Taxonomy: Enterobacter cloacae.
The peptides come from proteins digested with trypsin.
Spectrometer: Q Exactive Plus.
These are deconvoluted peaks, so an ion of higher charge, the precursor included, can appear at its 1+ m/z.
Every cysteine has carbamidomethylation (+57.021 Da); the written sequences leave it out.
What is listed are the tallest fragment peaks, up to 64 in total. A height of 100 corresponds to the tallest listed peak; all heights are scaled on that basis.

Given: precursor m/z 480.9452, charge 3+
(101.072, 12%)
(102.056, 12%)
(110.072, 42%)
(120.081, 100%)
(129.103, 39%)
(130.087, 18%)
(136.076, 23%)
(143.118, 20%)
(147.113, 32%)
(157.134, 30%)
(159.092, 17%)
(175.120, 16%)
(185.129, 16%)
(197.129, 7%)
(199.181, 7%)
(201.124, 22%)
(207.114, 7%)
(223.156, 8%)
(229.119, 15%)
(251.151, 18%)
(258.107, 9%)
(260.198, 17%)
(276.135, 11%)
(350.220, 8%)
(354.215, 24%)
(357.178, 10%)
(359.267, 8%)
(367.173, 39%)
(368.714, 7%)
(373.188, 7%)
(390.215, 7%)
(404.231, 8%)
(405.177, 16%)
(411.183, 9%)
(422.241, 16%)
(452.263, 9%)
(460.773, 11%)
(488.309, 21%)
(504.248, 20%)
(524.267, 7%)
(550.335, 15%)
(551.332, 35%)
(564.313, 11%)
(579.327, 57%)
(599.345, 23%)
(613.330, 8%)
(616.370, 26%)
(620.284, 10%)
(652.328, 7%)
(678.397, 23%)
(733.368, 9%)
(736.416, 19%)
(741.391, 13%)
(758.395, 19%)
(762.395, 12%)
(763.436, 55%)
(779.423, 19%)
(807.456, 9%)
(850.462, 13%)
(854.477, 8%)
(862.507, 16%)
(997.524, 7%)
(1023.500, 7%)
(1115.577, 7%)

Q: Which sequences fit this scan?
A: TQHLVVFQEVIK (99%)

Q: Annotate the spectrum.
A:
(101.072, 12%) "immonium Q"
(102.056, 12%) "immonium E"
(110.072, 42%) "immonium H"
(120.081, 100%) "immonium F"
(129.103, 39%) "y1-18"
(130.087, 18%) "y1-17"
(136.076, 23%) "unknown"
(143.118, 20%) "unknown"
(147.113, 32%) "y1"
(157.134, 30%) "unknown"
(159.092, 17%) "unknown"
(175.120, 16%) "unknown"
(185.129, 16%) "unknown"
(197.129, 7%) "unknown"
(199.181, 7%) "unknown"
(201.124, 22%) "internal EV-28"
(207.114, 7%) "unknown"
(223.156, 8%) "internal HL-28"
(229.119, 15%) "internal EV"
(251.151, 18%) "internal HL"
(258.107, 9%) "unknown"
(260.198, 17%) "y2"
(276.135, 11%) "internal FQ"
(350.220, 8%) "internal HLV"
(354.215, 24%) "unknown"
(357.178, 10%) "internal QEV"
(359.267, 8%) "y3"
(367.173, 39%) "b3"
(368.714, 7%) "unknown"
(373.188, 7%) "unknown"
(390.215, 7%) "unknown"
(404.231, 8%) "b7-18(2+)"
(405.177, 16%) "internal FQE"
(411.183, 9%) "unknown"
(422.241, 16%) "unknown"
(452.263, 9%) "unknown"
(460.773, 11%) "unknown"
(488.309, 21%) "y4"
(504.248, 20%) "internal VFQE"
(524.267, 7%) "unknown"
(550.335, 15%) "unknown"
(551.332, 35%) "a5"
(564.313, 11%) "unknown"
(579.327, 57%) "b5"
(599.345, 23%) "y5-17"
(613.330, 8%) "unknown"
(616.370, 26%) "y5"
(620.284, 10%) "unknown"
(652.328, 7%) "unknown"
(678.397, 23%) "b6"
(733.368, 9%) "unknown"
(736.416, 19%) "unknown"
(741.391, 13%) "unknown"
(758.395, 19%) "unknown"
(762.395, 12%) "unknown"
(763.436, 55%) "y6"
(779.423, 19%) "unknown"
(807.456, 9%) "b7-18"
(850.462, 13%) "unknown"
(854.477, 8%) "unknown"
(862.507, 16%) "y7"
(997.524, 7%) "unknown"
(1023.500, 7%) "unknown"
(1115.577, 7%) "unknown"

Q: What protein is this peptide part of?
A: Transcriptional regulator TdcA (TUM16652_11660, A0ABD0BQI8), residues 9 to 20 (other genes whose proteins hold it: 7).

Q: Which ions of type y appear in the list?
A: y1, y2, y3, y4, y5, y6 and y7.